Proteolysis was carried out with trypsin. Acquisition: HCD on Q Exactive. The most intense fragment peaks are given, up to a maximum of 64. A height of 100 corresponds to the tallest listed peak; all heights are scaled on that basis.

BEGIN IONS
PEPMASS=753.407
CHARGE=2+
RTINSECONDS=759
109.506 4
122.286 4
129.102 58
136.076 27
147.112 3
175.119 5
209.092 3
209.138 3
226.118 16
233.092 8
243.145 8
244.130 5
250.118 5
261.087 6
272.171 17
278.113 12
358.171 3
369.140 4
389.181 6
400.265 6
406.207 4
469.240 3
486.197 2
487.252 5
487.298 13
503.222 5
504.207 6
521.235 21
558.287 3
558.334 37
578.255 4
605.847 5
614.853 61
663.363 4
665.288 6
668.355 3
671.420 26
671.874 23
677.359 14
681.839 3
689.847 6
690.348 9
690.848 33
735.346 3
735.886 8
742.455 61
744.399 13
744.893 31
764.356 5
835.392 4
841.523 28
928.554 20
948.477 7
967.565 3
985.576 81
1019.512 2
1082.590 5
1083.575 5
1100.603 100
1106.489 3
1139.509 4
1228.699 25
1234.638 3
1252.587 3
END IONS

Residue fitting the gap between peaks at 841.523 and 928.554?
The distance between the peaks is 87.031, which fits the residue mass of serine (S), 87.032.

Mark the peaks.
m/z 175.119: y1 +R
m/z 272.171: y2 +P
m/z 400.265: y3 +K
m/z 487.298: y4 +S
m/z 558.334: y5 +A
m/z 671.420: y6 +I
m/z 742.455: y7 +A
m/z 841.523: y8 +V
m/z 928.554: y9 +S
m/z 985.576: y10 +G
m/z 1100.603: y11 +D
m/z 1228.699: y12 +K
m/z 614.853: y12 2+
m/z 671.874: y13 2+ +N
m/z 278.113: b2 +YN
m/z 406.207: b3 +K
m/z 521.235: b4 +D
m/z 578.255: b5 +G
m/z 665.288: b6 +S
m/z 764.356: b7 +V
m/z 835.392: b8 +A
m/z 948.477: b9 +I
m/z 1019.512: b10 +A
m/z 1234.638: b12 +SK
m/z 967.565: y10-H2O
m/z 1082.590: y11-H2O
m/z 1083.575: y11-NH3
m/z 605.847: y12-H2O 2+
m/z 663.363: y13-NH3 2+
m/z 261.087: b2-NH3
m/z 389.181: b3-NH3
m/z 503.222: b4-H2O
m/z 504.207: b4-NH3
m/z 250.118: a2
m/z 744.399: parent-H2O 2+
m/z 744.893: parent-NH3 2+
m/z 243.145: int(NK)
m/z 244.130: int(KD)
m/z 358.171: int(NKD)
m/z 136.076: immonium Y

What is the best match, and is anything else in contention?
1. YNKDGSVAIASKPR | secure, 99%

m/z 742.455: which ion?
The signal at m/z 742.455 corresponds to y7, namely the last 7 residues (AIASKPR), charge 1+.

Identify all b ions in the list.
b2, b3, b4, b5, b6, b7, b8, b9, b10 and b12.

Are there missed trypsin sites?
1 missed, following K3.